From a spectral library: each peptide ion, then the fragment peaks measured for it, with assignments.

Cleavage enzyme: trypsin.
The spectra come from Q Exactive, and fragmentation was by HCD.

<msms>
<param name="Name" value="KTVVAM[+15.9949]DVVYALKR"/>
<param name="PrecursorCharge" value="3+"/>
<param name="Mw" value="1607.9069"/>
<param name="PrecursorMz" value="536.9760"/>
<peakList>
  <ion mz="120.080" intensity="24"/>
  <ion mz="129.102" intensity="18"/>
  <ion mz="130.064" intensity="6"/>
  <ion mz="130.085" intensity="6"/>
  <ion mz="132.080" intensity="9"/>
  <ion mz="136.075" intensity="39" ann="imm(Y)"/>
  <ion mz="143.117" intensity="4"/>
  <ion mz="147.112" intensity="9"/>
  <ion mz="159.090" intensity="9"/>
  <ion mz="167.055" intensity="16"/>
  <ion mz="175.118" intensity="18" ann="y1"/>
  <ion mz="187.085" intensity="20"/>
  <ion mz="187.105" intensity="4"/>
  <ion mz="204.133" intensity="12"/>
  <ion mz="219.112" intensity="5"/>
  <ion mz="230.080" intensity="32"/>
  <ion mz="230.127" intensity="15"/>
  <ion mz="235.105" intensity="4" ann="internal YA"/>
  <ion mz="239.093" intensity="5"/>
  <ion mz="244.169" intensity="5" ann="y4^2"/>
  <ion mz="247.072" intensity="4"/>
  <ion mz="247.105" intensity="4"/>
  <ion mz="258.121" intensity="9"/>
  <ion mz="281.049" intensity="4"/>
  <ion mz="299.060" intensity="64"/>
  <ion mz="303.212" intensity="5" ann="y2"/>
  <ion mz="306.154" intensity="6"/>
  <ion mz="311.104" intensity="15"/>
  <ion mz="315.143" intensity="7"/>
  <ion mz="317.217" intensity="8"/>
  <ion mz="325.700" intensity="14" ann="y5^2"/>
  <ion mz="344.974" intensity="6"/>
  <ion mz="359.026" intensity="10"/>
  <ion mz="375.235" intensity="6" ann="y6^2"/>
  <ion mz="381.193" intensity="5" ann="b7^2"/>
  <ion mz="415.034" intensity="16"/>
  <ion mz="416.295" intensity="13" ann="y3"/>
  <ion mz="441.213" intensity="5"/>
  <ion mz="447.258" intensity="7" ann="internal VYAL"/>
  <ion mz="453.222" intensity="4"/>
  <ion mz="487.333" intensity="33" ann="y4"/>
  <ion mz="505.289" intensity="10"/>
  <ion mz="515.318" intensity="21"/>
  <ion mz="525.258" intensity="14"/>
  <ion mz="563.348" intensity="6"/>
  <ion mz="594.293" intensity="4"/>
  <ion mz="598.794" intensity="8"/>
  <ion mz="646.352" intensity="13" ann="b6"/>
  <ion mz="650.393" intensity="100" ann="y5"/>
  <ion mz="676.830" intensity="5"/>
  <ion mz="677.344" intensity="5"/>
  <ion mz="744.362" intensity="30" ann="b7-NH3"/>
  <ion mz="749.462" intensity="38" ann="y6"/>
  <ion mz="761.382" intensity="73" ann="b7"/>
  <ion mz="763.480" intensity="21"/>
  <ion mz="764.471" intensity="6"/>
  <ion mz="846.499" intensity="4"/>
  <ion mz="848.527" intensity="6" ann="y7"/>
  <ion mz="860.453" intensity="38" ann="b8"/>
  <ion mz="910.503" intensity="6"/>
  <ion mz="952.465" intensity="4"/>
  <ion mz="959.517" intensity="9" ann="b9"/>
  <ion mz="963.555" intensity="4" ann="y8"/>
  <ion mz="1049.513" intensity="14"/>
</peakList>
</msms>
Posterior probability: 99%

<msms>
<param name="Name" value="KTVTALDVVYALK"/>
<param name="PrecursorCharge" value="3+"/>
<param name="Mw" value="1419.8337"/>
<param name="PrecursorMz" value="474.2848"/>
<peakList>
  <ion mz="99.044" intensity="8"/>
  <ion mz="109.064" intensity="12"/>
  <ion mz="111.080" intensity="8"/>
  <ion mz="113.059" intensity="14"/>
  <ion mz="115.074" intensity="10"/>
  <ion mz="120.080" intensity="19"/>
  <ion mz="123.080" intensity="26"/>
  <ion mz="125.059" intensity="11"/>
  <ion mz="129.102" intensity="57" ann="y1-H2O"/>
  <ion mz="130.085" intensity="20" ann="y1-NH3"/>
  <ion mz="133.085" intensity="19"/>
  <ion mz="135.079" intensity="9"/>
  <ion mz="136.075" intensity="30" ann="imm(Y)"/>
  <ion mz="139.075" intensity="17"/>
  <ion mz="141.090" intensity="8"/>
  <ion mz="147.112" intensity="52" ann="y1"/>
  <ion mz="153.054" intensity="9"/>
  <ion mz="153.092" intensity="11"/>
  <ion mz="155.117" intensity="9"/>
  <ion mz="157.132" intensity="13" ann="internal AL-CO"/>
  <ion mz="165.090" intensity="11"/>
  <ion mz="169.085" intensity="30"/>
  <ion mz="171.148" intensity="12"/>
  <ion mz="173.092" intensity="13" ann="internal TA"/>
  <ion mz="173.128" intensity="12" ann="internal TV-CO"/>
  <ion mz="177.111" intensity="10"/>
  <ion mz="179.106" intensity="9"/>
  <ion mz="183.100" intensity="9"/>
  <ion mz="185.128" intensity="10" ann="internal AL"/>
  <ion mz="186.221" intensity="13"/>
  <ion mz="187.107" intensity="30" ann="internal DV-CO"/>
  <ion mz="199.179" intensity="22"/>
  <ion mz="201.121" intensity="9" ann="internal TV"/>
  <ion mz="213.110" intensity="9"/>
  <ion mz="215.102" intensity="16" ann="internal DV"/>
  <ion mz="229.118" intensity="21" ann="internal LD"/>
  <ion mz="235.107" intensity="25" ann="internal YA"/>
  <ion mz="235.143" intensity="9" ann="internal VY-CO"/>
  <ion mz="260.195" intensity="53" ann="y2"/>
  <ion mz="263.138" intensity="29" ann="internal VY"/>
  <ion mz="314.168" intensity="15" ann="internal DVV"/>
  <ion mz="315.141" intensity="8"/>
  <ion mz="329.217" intensity="12" ann="b3"/>
  <ion mz="331.232" intensity="49" ann="y3"/>
  <ion mz="334.174" intensity="45" ann="internal VYA"/>
  <ion mz="412.253" intensity="17" ann="b4-H2O"/>
  <ion mz="421.184" intensity="13"/>
  <ion mz="430.264" intensity="12" ann="b4"/>
  <ion mz="457.276" intensity="13"/>
  <ion mz="458.305" intensity="8"/>
  <ion mz="483.288" intensity="38" ann="b5-H2O"/>
  <ion mz="494.296" intensity="99" ann="y4"/>
  <ion mz="501.301" intensity="100" ann="b5"/>
  <ion mz="548.268" intensity="11"/>
  <ion mz="593.363" intensity="85" ann="y5"/>
  <ion mz="596.371" intensity="9" ann="b6-H2O"/>
  <ion mz="614.382" intensity="25" ann="b6"/>
  <ion mz="616.369" intensity="14"/>
  <ion mz="692.430" intensity="31" ann="y6"/>
  <ion mz="711.400" intensity="9" ann="b7-H2O"/>
  <ion mz="721.400" intensity="20"/>
  <ion mz="729.412" intensity="85" ann="b7"/>
  <ion mz="807.459" intensity="53" ann="y7"/>
  <ion mz="828.474" intensity="26" ann="b8"/>
</peakList>
</msms>
Posterior probability: 99%

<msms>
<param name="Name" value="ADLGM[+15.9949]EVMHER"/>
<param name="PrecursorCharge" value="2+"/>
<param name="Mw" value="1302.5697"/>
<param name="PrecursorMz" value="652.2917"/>
<peakList>
  <ion mz="92.049" intensity="44"/>
  <ion mz="101.071" intensity="26"/>
  <ion mz="110.071" intensity="20" ann="imm(H)"/>
  <ion mz="120.080" intensity="46"/>
  <ion mz="123.150" intensity="18"/>
  <ion mz="129.102" intensity="92"/>
  <ion mz="130.085" intensity="41"/>
  <ion mz="136.075" intensity="100"/>
  <ion mz="140.964" intensity="17"/>
  <ion mz="141.065" intensity="23"/>
  <ion mz="147.112" intensity="62"/>
  <ion mz="150.620" intensity="17"/>
  <ion mz="167.197" intensity="19"/>
  <ion mz="171.112" intensity="22"/>
  <ion mz="175.118" intensity="55" ann="y1"/>
  <ion mz="185.164" intensity="21"/>
  <ion mz="187.070" intensity="39" ann="b2"/>
  <ion mz="192.101" intensity="27"/>
  <ion mz="201.123" intensity="31"/>
  <ion mz="228.133" intensity="37"/>
  <ion mz="234.123" intensity="34"/>
  <ion mz="237.123" intensity="22"/>
  <ion mz="247.106" intensity="32"/>
  <ion mz="248.160" intensity="21"/>
  <ion mz="262.117" intensity="60"/>
  <ion mz="264.099" intensity="26"/>
  <ion mz="278.152" intensity="47"/>
  <ion mz="338.169" intensity="28"/>
  <ion mz="356.180" intensity="43"/>
  <ion mz="358.158" intensity="20"/>
  <ion mz="375.200" intensity="89"/>
  <ion mz="391.234" intensity="36"/>
  <ion mz="441.217" intensity="40" ann="y3"/>
  <ion mz="502.723" intensity="25" ann="y8^2"/>
  <ion mz="527.256" intensity="30" ann="y9-CH4SO^2"/>
  <ion mz="559.258" intensity="35" ann="y9^2"/>
  <ion mz="572.260" intensity="42" ann="y4"/>
  <ion mz="643.319" intensity="21"/>
  <ion mz="643.828" intensity="39"/>
  <ion mz="671.321" intensity="32" ann="y5"/>
  <ion mz="709.317" intensity="24"/>
  <ion mz="710.344" intensity="30"/>
  <ion mz="748.345" intensity="36"/>
  <ion mz="787.871" intensity="31"/>
  <ion mz="800.367" intensity="73" ann="y6"/>
  <ion mz="849.407" intensity="55"/>
  <ion mz="874.800" intensity="22"/>
  <ion mz="875.505" intensity="38"/>
  <ion mz="940.428" intensity="59" ann="y8-CH4SO"/>
  <ion mz="1004.446" intensity="26"/>
  <ion mz="1200.098" intensity="25"/>
</peakList>
</msms>
Posterior probability: 99%

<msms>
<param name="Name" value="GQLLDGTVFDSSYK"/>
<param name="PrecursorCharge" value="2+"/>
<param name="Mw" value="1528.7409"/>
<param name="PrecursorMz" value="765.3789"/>
<peakList>
  <ion mz="118.728" intensity="7"/>
  <ion mz="120.080" intensity="34" ann="imm(F)"/>
  <ion mz="127.086" intensity="9"/>
  <ion mz="129.065" intensity="12"/>
  <ion mz="129.102" intensity="22" ann="y1-H2O"/>
  <ion mz="136.075" intensity="33" ann="imm(Y)"/>
  <ion mz="136.211" intensity="7"/>
  <ion mz="147.112" intensity="15" ann="y1"/>
  <ion mz="155.082" intensity="7"/>
  <ion mz="159.091" intensity="8"/>
  <ion mz="160.266" intensity="6"/>
  <ion mz="167.400" intensity="6"/>
  <ion mz="169.060" intensity="15" ann="b2-NH3"/>
  <ion mz="169.133" intensity="7"/>
  <ion mz="171.112" intensity="10"/>
  <ion mz="175.119" intensity="15"/>
  <ion mz="183.149" intensity="7"/>
  <ion mz="185.128" intensity="10"/>
  <ion mz="186.071" intensity="10"/>
  <ion mz="186.087" intensity="100" ann="b2"/>
  <ion mz="187.143" intensity="12"/>
  <ion mz="197.221" intensity="6"/>
  <ion mz="199.180" intensity="13"/>
  <ion mz="200.139" intensity="9"/>
  <ion mz="213.160" intensity="7"/>
  <ion mz="215.138" intensity="11"/>
  <ion mz="228.134" intensity="8"/>
  <ion mz="248.554" intensity="6"/>
  <ion mz="254.150" intensity="11"/>
  <ion mz="271.174" intensity="9" ann="a3"/>
  <ion mz="275.030" intensity="7"/>
  <ion mz="299.172" intensity="35" ann="b3"/>
  <ion mz="310.175" intensity="9" ann="y2"/>
  <ion mz="328.530" intensity="6"/>
  <ion mz="356.431" intensity="7"/>
  <ion mz="367.234" intensity="10"/>
  <ion mz="477.653" intensity="7"/>
  <ion mz="484.240" intensity="17" ann="y4"/>
  <ion mz="572.230" intensity="8"/>
  <ion mz="599.265" intensity="9" ann="y5"/>
  <ion mz="620.290" intensity="7"/>
  <ion mz="676.758" intensity="8"/>
  <ion mz="746.336" intensity="21" ann="y6"/>
  <ion mz="747.321" intensity="10"/>
  <ion mz="845.401" intensity="7" ann="y7"/>
  <ion mz="846.390" intensity="8"/>
  <ion mz="941.508" intensity="7"/>
  <ion mz="1003.470" intensity="18" ann="y9"/>
  <ion mz="1118.492" intensity="35" ann="y10"/>
  <ion mz="1231.576" intensity="21" ann="y11"/>
  <ion mz="1344.651" intensity="12" ann="y12"/>
</peakList>
</msms>
Posterior probability: 99%

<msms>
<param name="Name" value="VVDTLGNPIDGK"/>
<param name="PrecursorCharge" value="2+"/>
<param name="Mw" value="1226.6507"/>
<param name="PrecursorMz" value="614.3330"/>
<peakList>
  <ion mz="86.097" intensity="49" ann="imm(L/I)"/>
  <ion mz="87.056" intensity="7" ann="imm(N)"/>
  <ion mz="92.017" intensity="6"/>
  <ion mz="92.050" intensity="11"/>
  <ion mz="101.071" intensity="7"/>
  <ion mz="106.951" intensity="4"/>
  <ion mz="120.081" intensity="14"/>
  <ion mz="124.272" intensity="4"/>
  <ion mz="129.103" intensity="14" ann="y1-H2O"/>
  <ion mz="130.087" intensity="8" ann="y1-NH3"/>
  <ion mz="136.076" intensity="19"/>
  <ion mz="139.981" intensity="4"/>
  <ion mz="144.871" intensity="5"/>
  <ion mz="147.113" intensity="9" ann="y1"/>
  <ion mz="157.134" intensity="11"/>
  <ion mz="171.114" intensity="4" ann="internal LG"/>
  <ion mz="171.149" intensity="100" ann="a2"/>
  <ion mz="178.054" intensity="15"/>
  <ion mz="183.149" intensity="6"/>
  <ion mz="185.129" intensity="43"/>
  <ion mz="199.144" intensity="28" ann="b2"/>
  <ion mz="200.139" intensity="7"/>
  <ion mz="204.134" intensity="13" ann="y2"/>
  <ion mz="205.082" intensity="9"/>
  <ion mz="207.113" intensity="28"/>
  <ion mz="215.139" intensity="7" ann="internal TL"/>
  <ion mz="217.082" intensity="11" ann="internal DT"/>
  <ion mz="227.175" intensity="15"/>
  <ion mz="253.191" intensity="7"/>
  <ion mz="256.165" intensity="7"/>
  <ion mz="298.213" intensity="49"/>
  <ion mz="312.156" intensity="8"/>
  <ion mz="314.173" intensity="8" ann="b3"/>
  <ion mz="318.168" intensity="6"/>
  <ion mz="319.161" intensity="16" ann="y3"/>
  <ion mz="326.174" intensity="6" ann="internal PID"/>
  <ion mz="356.070" intensity="8"/>
  <ion mz="357.067" intensity="6"/>
  <ion mz="358.070" intensity="8"/>
  <ion mz="369.250" intensity="10"/>
  <ion mz="397.208" intensity="9" ann="b4-H2O"/>
  <ion mz="411.296" intensity="9"/>
  <ion mz="415.214" intensity="6" ann="b4"/>
  <ion mz="431.257" intensity="6"/>
  <ion mz="454.345" intensity="5"/>
  <ion mz="529.298" intensity="43" ann="y5"/>
  <ion mz="643.338" intensity="6" ann="y6"/>
  <ion mz="677.620" intensity="6"/>
  <ion mz="700.362" intensity="43" ann="y7"/>
  <ion mz="813.452" intensity="13" ann="y8"/>
  <ion mz="914.492" intensity="15" ann="y9"/>
  <ion mz="915.508" intensity="10"/>
  <ion mz="993.497" intensity="9"/>
  <ion mz="1029.527" intensity="54" ann="y10"/>
  <ion mz="1089.397" intensity="6"/>
  <ion mz="1168.814" intensity="6"/>
</peakList>
</msms>
Posterior probability: 99%